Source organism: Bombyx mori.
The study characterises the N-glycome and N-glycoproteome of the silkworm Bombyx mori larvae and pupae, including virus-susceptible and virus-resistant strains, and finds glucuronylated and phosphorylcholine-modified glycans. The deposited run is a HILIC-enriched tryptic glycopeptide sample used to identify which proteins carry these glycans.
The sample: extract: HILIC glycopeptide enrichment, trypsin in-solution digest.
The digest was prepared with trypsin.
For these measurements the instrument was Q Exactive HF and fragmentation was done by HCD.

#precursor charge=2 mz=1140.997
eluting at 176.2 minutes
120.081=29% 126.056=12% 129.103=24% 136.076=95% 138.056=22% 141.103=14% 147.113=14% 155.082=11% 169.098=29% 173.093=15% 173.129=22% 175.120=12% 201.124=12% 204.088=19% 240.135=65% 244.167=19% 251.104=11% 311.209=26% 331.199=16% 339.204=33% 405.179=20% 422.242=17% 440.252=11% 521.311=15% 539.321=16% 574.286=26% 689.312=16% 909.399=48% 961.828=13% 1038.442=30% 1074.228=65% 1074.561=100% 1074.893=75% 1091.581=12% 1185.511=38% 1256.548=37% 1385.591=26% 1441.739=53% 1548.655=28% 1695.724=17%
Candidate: TAYSYFYEAFEGYDGADSPK
Confidence: 99%
Mods: none
Matched intensity: 45%
Cleavages seen: 13 of 19
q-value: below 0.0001
Protein match: PCI domain-containing protein (101735320, A0A8R2G7Z2)
Protein positions: 226-245
Neutral mass: 2279.979 Da
Fragment ions:
  120.081 imm. F
  129.103 y1-H2O
  136.076 imm. Y
  147.113 y1
  155.082 b2-H2O
  173.093 b2
  244.167 y2
  251.104 int. YS
  331.199 y3
  405.179 b4-H2O
  574.286 y6
  689.312 y7
  909.399 y9
  1038.442 y10
  1185.511 y11
  1256.548 y12
  1385.591 y13
  1548.655 y14
  1695.724 y15